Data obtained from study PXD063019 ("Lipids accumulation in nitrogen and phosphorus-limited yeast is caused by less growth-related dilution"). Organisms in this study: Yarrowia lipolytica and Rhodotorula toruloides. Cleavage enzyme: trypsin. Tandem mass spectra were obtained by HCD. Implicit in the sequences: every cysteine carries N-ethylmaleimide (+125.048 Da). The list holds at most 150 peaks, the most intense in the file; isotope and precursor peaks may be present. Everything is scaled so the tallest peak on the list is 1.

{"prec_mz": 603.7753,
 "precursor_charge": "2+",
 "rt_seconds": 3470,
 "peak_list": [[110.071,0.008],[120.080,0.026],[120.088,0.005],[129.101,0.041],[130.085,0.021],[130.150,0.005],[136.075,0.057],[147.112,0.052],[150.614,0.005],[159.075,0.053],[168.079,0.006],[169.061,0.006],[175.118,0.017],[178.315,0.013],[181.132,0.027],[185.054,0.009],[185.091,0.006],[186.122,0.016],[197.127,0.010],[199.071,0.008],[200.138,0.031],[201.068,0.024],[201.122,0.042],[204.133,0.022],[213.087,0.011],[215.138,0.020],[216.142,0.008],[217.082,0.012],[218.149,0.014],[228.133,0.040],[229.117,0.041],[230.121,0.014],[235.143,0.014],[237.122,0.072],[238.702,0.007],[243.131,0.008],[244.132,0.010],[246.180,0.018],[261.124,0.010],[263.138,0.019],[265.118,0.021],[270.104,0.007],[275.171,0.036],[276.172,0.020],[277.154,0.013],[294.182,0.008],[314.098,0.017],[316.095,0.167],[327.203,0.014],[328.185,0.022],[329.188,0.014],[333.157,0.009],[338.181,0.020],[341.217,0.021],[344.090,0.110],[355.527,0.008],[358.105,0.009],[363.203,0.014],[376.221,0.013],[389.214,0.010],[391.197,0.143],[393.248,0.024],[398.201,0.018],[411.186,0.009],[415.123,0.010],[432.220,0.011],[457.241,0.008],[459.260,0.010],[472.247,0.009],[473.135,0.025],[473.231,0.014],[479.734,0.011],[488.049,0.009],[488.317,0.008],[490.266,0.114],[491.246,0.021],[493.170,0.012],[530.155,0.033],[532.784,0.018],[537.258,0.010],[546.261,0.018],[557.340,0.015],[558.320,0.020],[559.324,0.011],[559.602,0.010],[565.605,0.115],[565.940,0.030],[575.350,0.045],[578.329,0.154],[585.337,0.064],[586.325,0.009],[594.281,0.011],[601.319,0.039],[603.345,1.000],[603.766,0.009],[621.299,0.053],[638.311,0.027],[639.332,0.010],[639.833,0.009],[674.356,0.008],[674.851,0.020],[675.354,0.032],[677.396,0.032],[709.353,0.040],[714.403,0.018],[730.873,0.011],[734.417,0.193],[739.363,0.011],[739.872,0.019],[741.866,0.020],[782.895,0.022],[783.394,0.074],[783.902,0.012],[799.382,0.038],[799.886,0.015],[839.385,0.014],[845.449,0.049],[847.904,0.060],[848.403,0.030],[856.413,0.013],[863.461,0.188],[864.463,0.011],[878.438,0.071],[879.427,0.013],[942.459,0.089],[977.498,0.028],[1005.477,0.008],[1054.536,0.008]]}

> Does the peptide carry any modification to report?
Negative.

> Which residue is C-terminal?
The residue is lysine (K).

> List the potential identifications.
DCEGVGQFVK
How sure: confident

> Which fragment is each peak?
147.11 y1+, 246.18 y2+, 393.25 y3+, 578.33 y5+, 677.40 y6+, 734.42 y7+, 863.46 y8+, 546.26 y9++, 344.09 b2+, 473.14 b3+, 530.16 b4+, 129.10 y1-H2O+, 130.09 y1-NH3+, 376.22 y3-NH3+, 845.45 y8-H2O+, 537.26 y9-H2O++, 316.10 a2+, 333.16 internal GQF, 432.22 internal VGQF, 120.08 immonium F, 864.46 y8+ 13C
Apparently also in the isolation window: IPDGKPENTFAFSGEAK, 3+, precursor 603.30. Ions: 218.15 y2+, 491.25 y5+, 638.31 y6+, 709.35 y7+, 856.41 y8+